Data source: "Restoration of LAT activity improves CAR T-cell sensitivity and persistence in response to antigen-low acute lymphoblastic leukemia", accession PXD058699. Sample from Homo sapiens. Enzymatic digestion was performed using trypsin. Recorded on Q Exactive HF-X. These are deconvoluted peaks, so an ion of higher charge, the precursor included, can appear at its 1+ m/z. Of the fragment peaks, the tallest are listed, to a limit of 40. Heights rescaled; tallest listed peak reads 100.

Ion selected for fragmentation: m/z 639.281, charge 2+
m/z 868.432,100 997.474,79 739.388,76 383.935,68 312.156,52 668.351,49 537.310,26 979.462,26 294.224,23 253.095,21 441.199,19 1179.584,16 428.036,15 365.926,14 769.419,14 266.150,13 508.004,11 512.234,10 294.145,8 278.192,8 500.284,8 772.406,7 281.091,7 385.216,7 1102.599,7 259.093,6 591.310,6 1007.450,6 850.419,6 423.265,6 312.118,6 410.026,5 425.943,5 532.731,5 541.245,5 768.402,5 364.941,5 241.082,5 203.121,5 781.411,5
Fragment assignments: 294.224 y2 +IR(+6), 423.265 y3 +E, 537.310 y4 +N, 668.351 y5 +M, 739.388 y6 +A, 868.432 y7 +E, 997.474 y8 +E, 281.091 b2 +S(ph)I, 850.419 y7-H2O, 979.462 y8-H2O, 312.156 b3-H3PO4, 441.199 b4-H3PO4, 512.234 b5-H3PO4, 253.095 a2, 241.082 int(EE-H2O), 259.093 int(EE)
Ranked matches:
#1 S(ph)IEEAMNEIR(+6) | very strong, 99%
Molecular formula: C42[13C]6H83N14O22PS
Monoisotopic mass: 1276.5466 Da
Bonds covered: 7 of 9
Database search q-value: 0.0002
Organism: Homo sapiens